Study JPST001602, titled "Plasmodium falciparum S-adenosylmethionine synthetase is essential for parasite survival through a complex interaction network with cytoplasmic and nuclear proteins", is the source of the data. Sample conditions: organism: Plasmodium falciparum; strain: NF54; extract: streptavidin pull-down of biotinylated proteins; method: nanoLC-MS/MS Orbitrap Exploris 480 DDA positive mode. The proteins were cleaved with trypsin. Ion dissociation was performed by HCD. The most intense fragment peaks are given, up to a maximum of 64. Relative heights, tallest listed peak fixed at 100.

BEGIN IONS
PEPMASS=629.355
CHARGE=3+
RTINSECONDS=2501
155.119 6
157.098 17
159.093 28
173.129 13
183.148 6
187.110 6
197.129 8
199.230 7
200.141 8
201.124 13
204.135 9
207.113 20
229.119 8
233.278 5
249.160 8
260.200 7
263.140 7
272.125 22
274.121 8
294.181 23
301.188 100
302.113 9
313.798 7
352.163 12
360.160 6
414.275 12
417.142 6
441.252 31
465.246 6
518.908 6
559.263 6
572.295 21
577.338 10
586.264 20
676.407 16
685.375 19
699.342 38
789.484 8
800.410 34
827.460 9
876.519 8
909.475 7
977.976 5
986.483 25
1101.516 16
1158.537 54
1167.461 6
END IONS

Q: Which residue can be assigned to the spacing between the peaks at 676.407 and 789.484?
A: Peak-to-peak difference 113.077; matches leucine or isoleucine (L/I), residue mass 113.084.

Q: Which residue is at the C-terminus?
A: Lysine, written K.

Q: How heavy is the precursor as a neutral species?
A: Result 1885.043 Da; calc: (m/z − 1.00728) × 3.

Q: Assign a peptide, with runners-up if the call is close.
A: SFDVHIPLTSLVYIPGK
ID confidence: 99%
Next best: none found

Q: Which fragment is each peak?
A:
| m/z | ion |
|---|---|
| 301.188 | y(3) |
| 699.342 | b(6) |
| 586.264 | b(5) |
| 207.113 | a(2) |
| 676.407 | y(6) |
| 414.275 | y(4) |
| 352.163 | DVH internal |
| 577.338 | y(5) |
| 204.135 | y(2) |
| 789.484 | y(7) |
| 876.519 | y(8) |
| 909.475 | b(8) |
| 465.246 | DVHI internal |
| 187.110 | y(2)-NH3 |
Apparently also in the isolation window: VGDWDLMFFK, charge 2, m/z 629.30; its peaks: b(2) 157.098, b(3) 272.125, y(2) 294.181, y(3) 441.252, y(4) 572.295, y(5) 685.375, y(7) 986.483, y(8) 1101.516, y(9) 1158.537